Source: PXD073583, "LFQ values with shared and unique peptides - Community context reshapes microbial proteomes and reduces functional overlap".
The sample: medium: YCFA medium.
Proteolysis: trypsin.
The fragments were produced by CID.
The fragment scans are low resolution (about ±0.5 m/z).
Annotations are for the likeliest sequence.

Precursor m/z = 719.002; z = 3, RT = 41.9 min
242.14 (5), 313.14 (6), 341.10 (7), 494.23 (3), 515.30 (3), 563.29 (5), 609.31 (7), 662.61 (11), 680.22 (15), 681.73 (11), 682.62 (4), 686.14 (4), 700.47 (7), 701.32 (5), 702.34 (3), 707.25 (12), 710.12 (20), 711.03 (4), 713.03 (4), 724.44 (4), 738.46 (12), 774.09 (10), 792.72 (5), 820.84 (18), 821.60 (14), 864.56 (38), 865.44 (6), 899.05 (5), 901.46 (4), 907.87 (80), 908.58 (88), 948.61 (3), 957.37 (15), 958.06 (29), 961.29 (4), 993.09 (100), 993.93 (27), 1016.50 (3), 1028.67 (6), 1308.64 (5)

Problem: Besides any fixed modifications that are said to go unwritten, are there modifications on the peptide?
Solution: Yes. Modification list: oxidation on M14 and oxidation on M19.

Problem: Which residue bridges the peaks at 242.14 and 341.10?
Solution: They sit 98.96 apart, and that matches valine (V) (residue mass 99.07).

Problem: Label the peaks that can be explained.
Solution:
  494.23 y4
  609.31 y5
  680.22 y6
  563.29 y10^2+
  820.84 y15^2+
  864.56 y16^2+
  907.87 y17^2+
  957.37 y18^2+
  993.09 y19^2+
  662.61 y19^3+
  1028.67 y20^2+
  686.14 y20^3+
  242.14 b3
  341.10 b4
  515.30 b6
  681.73 b14^2+
  738.46 b15^2+
  774.09 b16^2+
  899.05 y17-H2O^2+
  313.14 a4
  713.03 precursor-H2O^3+

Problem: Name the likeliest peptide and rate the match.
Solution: VAAVSSGDDEVGKM[Oxidation]IADAM[Oxidation]EK [high]

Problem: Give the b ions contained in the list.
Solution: b3, b4, b6, b14, b15 and b16.

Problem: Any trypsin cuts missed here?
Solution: 1; cleavage was missed after K13.

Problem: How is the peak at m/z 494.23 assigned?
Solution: Peak at m/z 494.23, assigned y4: the last 4 residues (AMEK), charge 1+.

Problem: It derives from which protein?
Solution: Chaperonin GroEL (groEL, A0A1M5YVS5, Butyrivibrio fibrisolvens), residues 146 to 166.